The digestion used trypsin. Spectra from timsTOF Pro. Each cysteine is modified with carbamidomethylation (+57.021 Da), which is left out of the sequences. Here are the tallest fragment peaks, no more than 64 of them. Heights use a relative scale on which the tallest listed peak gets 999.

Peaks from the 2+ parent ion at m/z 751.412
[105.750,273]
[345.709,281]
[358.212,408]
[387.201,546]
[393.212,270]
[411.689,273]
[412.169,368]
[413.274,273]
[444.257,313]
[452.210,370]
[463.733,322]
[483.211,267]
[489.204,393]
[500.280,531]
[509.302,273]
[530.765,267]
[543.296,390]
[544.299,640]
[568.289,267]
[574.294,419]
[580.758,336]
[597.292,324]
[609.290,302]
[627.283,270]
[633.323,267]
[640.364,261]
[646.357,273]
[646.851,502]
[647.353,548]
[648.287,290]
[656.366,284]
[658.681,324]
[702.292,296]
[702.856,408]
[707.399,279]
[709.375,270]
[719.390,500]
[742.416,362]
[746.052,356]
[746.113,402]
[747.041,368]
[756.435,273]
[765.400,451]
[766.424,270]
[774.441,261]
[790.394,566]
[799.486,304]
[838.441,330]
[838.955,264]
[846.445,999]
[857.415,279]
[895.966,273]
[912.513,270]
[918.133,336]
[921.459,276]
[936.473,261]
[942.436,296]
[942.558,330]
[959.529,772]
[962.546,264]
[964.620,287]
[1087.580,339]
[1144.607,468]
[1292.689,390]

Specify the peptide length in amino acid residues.
14 residues in total.

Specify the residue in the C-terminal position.
R = arginine.

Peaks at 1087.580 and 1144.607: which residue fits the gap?
Observed 57.027, residue mass 57.021, matched to glycine (G).

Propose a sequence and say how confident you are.
PLFGGAIQAFLPDR
Confidence: near certain
Alternatives: nothing close

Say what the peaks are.
- 846.445: y(7)
- 959.529: y(8)
- 544.299: y(10)^2
- 647.353: y(5)
- 387.201: y(3)
- 500.280: y(4)
- 1144.607: y(11)
- 358.212: b(3)
- 543.296: b(6)
- 742.416: p-H2O^2
- 1087.580: y(10)
- 838.441: b(9)-NH3
- 656.366: b(7)
- 766.424: b(8)-H2O